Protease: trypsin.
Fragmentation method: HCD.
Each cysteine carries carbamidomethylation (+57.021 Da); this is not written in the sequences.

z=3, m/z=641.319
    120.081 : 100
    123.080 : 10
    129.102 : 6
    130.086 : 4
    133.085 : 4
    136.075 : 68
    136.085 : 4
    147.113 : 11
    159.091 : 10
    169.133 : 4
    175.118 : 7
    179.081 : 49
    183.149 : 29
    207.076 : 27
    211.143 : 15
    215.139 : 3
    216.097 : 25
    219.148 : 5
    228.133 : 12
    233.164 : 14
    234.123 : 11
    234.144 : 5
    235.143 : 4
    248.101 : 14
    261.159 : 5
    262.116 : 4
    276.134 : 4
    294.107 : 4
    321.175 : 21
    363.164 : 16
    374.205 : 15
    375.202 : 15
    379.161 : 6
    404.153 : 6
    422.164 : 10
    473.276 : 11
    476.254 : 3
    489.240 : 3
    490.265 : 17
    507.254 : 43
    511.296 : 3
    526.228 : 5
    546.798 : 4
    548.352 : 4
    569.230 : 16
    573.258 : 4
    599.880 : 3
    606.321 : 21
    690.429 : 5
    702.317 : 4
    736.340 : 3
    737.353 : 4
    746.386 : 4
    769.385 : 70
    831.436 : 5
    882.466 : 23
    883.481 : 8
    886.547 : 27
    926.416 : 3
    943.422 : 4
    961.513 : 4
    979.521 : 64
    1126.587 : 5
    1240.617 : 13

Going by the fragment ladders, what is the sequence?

The 3+ precursor at m/z 641.319 corresponds to a neutral mass of 1920.935 Da.

Series: y; read from: C-terminus; start: water plus a proton (19.018):
y1 147.113: +128.095 = K
y2 234.144: +87.031 = S
y3 321.175: +87.031 = S
y4 507.254: +186.079 = W
y5 606.321: +99.067 = V
y6 769.385: +163.064 = Y
y7 882.466: +113.081 = L/I
y8 979.521: +97.055 = P
y9 1126.587: +147.066 = F
y10 1240.617: +114.030 = N
MH+ - last y ion: 681.33 = a stretch of undetermined residues

The b series goes from the N-terminus, and its starting value is a proton (1.007):
b1 207.076: +206.069 = Y with the terminal +43.01
b2 294.107: +87.031 = S
b3 422.164: +128.057 = Q
b4 569.230: +147.066 = F
b ion 943.422: +374.192 = a stretch of undetermined residues

b 569.230 plus y 1240.617 differs from the neutral mass plus two protons by 113.10 = L/I

Spectrum assigned to (+43.01)-YSQFINFPIYVWSSK (calc. 1920.941 Da). The ladders do not distinguish L from I.

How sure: confident
What each peak is:
immonium F 120.081
y6 769.385
immonium Y 136.075
y8 979.521
a1 179.081
y4 507.254
internal PI-CO 183.149
b1 207.076
internal SQ 216.097
y7 882.466
y5 606.321
y3 321.175
y8++ 490.265
b4 569.230
internal SQF 363.164
internal PIY 374.205
internal PI 211.143
internal FIN 375.202
internal FI-CO 233.164
y10 1240.617
internal IN 228.133
internal NF-CO 234.123
y1 147.113
internal PIYV 473.276
immonium W 159.091
b3 422.164
y1-H2O 129.102
b3-H2O 404.153
y2 234.144
y9 1126.587
internal FI 261.159
internal QF 276.134
y8-H2O 961.513
b7 943.422
internal NF 262.116
internal PIYVWS 746.386
y1-NH3 130.086
b2 294.107
y4-H2O 489.240